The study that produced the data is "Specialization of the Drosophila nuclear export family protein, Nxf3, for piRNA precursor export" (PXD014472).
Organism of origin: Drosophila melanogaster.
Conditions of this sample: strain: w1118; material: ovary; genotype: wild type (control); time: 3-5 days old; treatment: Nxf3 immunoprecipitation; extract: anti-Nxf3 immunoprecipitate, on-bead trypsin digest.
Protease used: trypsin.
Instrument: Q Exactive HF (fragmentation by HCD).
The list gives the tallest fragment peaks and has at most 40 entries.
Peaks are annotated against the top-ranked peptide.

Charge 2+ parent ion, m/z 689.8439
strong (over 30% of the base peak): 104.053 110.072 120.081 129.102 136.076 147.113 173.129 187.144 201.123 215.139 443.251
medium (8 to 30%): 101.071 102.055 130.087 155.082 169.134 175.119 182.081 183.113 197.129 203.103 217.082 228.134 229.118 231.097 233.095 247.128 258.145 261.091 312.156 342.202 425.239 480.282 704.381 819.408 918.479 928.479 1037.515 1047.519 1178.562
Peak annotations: 147.113 y1 +K; 704.381 y6; 819.408 y7 +D; 918.479 y8 +V; 1047.519 y9 +E; 1178.562 y10 +M; 201.123 b2 +SL; 129.102 y1-H2O; 130.087 y1-NH3; 183.113 b2-H2O; 173.129 a2; 102.055 immonium E; 104.053 immonium M
Best hit: SLMEVDLDESIK (prob. 99%)
Matched intensity: 36%; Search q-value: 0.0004; Neutral mass: 1377.673 Da